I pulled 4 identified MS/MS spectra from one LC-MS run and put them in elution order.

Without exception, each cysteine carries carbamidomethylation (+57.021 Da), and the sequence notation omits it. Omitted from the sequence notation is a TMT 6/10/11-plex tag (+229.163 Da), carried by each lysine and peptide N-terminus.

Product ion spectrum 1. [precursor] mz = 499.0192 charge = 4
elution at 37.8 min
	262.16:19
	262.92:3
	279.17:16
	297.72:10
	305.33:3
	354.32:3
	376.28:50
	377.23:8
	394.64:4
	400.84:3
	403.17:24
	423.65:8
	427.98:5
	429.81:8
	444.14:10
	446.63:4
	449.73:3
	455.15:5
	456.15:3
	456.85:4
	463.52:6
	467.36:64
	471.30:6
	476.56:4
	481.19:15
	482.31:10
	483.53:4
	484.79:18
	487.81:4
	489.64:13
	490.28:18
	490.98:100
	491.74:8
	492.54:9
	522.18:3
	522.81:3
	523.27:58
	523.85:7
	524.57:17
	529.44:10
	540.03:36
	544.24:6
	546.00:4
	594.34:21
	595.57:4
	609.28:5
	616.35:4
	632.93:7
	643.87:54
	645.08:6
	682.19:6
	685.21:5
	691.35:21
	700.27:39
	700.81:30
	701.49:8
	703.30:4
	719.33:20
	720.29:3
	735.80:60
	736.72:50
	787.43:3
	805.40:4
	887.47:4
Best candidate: HASDDEPFSALAFK (prob. 90%)
Formula: C85[13C]8H139N19[15N]2O27 | Calculated monoisotopic mass: 1992.0358 Da | Bonds covered: 5 of 13 | From protein: Elongation factor G (fusA, P0A6N0)
Peak identities: b7^2 at 490.98 | b12^2 at 735.80 | y2 at 523.27 | b10^2 at 643.87 | y1 at 376.28 | b11^2 at 700.27 | y3 at 594.34 | b11-H2O^2 at 691.35 | y2^2 at 262.16 | y3^2 at 297.72 | y1+i at 377.23

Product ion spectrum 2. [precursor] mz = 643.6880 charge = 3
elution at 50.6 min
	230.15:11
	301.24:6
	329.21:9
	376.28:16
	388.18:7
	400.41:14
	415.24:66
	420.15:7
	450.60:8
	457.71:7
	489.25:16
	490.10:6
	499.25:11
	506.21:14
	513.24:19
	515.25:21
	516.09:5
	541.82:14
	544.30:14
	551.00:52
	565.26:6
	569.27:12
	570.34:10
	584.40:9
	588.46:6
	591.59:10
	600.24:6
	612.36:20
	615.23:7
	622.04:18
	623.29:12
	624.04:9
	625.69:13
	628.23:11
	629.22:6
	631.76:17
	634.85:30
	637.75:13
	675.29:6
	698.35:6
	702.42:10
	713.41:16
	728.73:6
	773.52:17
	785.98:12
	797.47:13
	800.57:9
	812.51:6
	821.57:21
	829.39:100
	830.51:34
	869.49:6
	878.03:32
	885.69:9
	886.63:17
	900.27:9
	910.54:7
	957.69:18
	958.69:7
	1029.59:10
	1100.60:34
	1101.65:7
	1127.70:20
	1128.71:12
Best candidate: IGVLTSGGDAPGMNAAIR (prob. 99%)
Formula: C79[13C]4H142N23[15N]O26S | Calculated monoisotopic mass: 1928.0352 Da | Bonds covered: 11 of 17 | From protein: ATP-dependent 6-phosphofructokinase isozyme 1 (pfkA, P0A797)
Peak identities: y8 at 829.39 | y8^2 at 415.24 | b10^2 at 551.00 | y8+i at 830.51 | b10 at 1100.60 | b17^2 at 878.03 | b9^2 at 515.25 | b16^2 at 821.57 | b4 at 612.36 | b5 at 713.41 | y5 at 544.30 | b10-H2O^2 at 541.82 | p-H2O^3 at 637.75 | b15^2 at 785.98 | b3 or y10-H2O^2 at 499.25 | b9 at 1029.59 | b6 at 800.57 | a4 at 584.40 | y9^2 at 450.60 | b8^2 at 457.71 | b10+i at 1101.65 | y12^2 at 565.26 | y6 at 675.29

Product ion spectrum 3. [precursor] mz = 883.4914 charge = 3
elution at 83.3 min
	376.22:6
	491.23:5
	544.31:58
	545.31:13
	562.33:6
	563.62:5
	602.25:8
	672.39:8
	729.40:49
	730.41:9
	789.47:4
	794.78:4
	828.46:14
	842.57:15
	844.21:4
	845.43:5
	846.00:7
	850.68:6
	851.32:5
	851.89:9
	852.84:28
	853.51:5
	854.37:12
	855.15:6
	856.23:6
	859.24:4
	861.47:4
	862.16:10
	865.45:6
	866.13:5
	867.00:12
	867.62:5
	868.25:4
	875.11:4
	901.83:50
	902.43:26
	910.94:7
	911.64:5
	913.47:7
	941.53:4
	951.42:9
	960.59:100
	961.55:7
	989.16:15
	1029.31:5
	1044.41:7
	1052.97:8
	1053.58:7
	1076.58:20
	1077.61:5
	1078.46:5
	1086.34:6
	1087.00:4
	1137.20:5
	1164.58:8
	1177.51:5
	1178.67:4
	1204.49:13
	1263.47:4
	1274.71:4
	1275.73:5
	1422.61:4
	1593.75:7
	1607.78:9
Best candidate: TTPSIIAYTQDGETLVGQPAK (prob. 99%)
Formula: C112[13C]8H196N26[15N]2O38 | Calculated monoisotopic mass: 2647.4474 Da | Bonds covered: 9 of 20 | From protein: Chaperone protein DnaK (dnaK, P0A6Z0)
Peak identities: y16^2 or b16^2 at 960.59 | y3 at 544.31 | b15-H2O^2 at 901.83 | y5 or b5 at 729.40 | b8 at 1076.58 | b6 at 842.57 | b17^2 at 989.16 | y6 at 828.46 | y3+i at 545.31 | b14^2 at 854.37 | b16-H2O^2 or y16-H2O^2 at 951.42 | b18^2 at 1052.97 | b7 at 913.47 | b15^2 at 910.94 | y1 at 376.22 | b20^2 at 1137.20 | b14-H2O^2 at 845.43 | b8+i at 1077.61 | b9 at 1177.51 | y7 at 941.53 | b9+i at 1178.67

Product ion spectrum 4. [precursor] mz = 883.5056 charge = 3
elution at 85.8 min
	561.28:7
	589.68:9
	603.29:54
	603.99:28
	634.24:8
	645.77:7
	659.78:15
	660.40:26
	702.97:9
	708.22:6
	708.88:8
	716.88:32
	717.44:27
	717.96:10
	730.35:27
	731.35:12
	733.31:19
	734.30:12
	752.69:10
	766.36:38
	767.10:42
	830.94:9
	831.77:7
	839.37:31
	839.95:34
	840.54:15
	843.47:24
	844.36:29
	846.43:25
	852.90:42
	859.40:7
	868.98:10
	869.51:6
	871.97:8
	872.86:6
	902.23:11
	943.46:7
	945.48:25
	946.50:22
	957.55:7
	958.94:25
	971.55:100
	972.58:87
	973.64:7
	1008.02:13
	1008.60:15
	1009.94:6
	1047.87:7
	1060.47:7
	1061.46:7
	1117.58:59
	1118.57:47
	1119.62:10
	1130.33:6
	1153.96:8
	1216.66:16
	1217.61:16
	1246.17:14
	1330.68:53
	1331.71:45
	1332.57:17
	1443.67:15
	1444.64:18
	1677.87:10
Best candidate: IGTTGAIQPHINVGDVLVTTASVR (prob. 99%)
Formula: C113[13C]4H199N32[15N]O36 | Calculated monoisotopic mass: 2647.4860 Da | Bonds covered: 13 of 23 | From protein: Uridine phosphorylase (udp, P12758)
Peak identities: b8 at 971.55 | y11 at 1117.58 | b10^2 at 603.29 | y13 at 1330.68 | y11+i at 1118.57 | y13+i at 1331.71 | b15^2 at 852.90 | b13^2 at 766.36 | y16^2 at 839.95 | b12^2 at 716.88 | b6 at 730.35 | y8 at 846.43 | b17^2 at 958.94 | y9 at 945.48 | b7 at 843.47 | y7 at 733.31 | y12 at 1216.66 | y14 at 1443.67 | b11^2 at 659.78 | b18^2 at 1008.02 | b6+i at 731.35 | y7+i at 734.30 | b16^2 at 902.23 | y16 at 1677.87 | y16-NH3^2 or y16-H2O^2 at 830.94 | y23^2 at 1153.96 | y6 at 634.24 | a8 at 943.46 | y10 at 1060.47

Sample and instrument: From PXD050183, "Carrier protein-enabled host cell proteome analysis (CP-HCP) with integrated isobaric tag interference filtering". The sample comes from Escherichia coli. Enzyme used for proteolysis: trypsin. MS2 spectra: CID, acquired on Orbitrap Fusion. The fragment scans are low resolution (about ±0.5 m/z).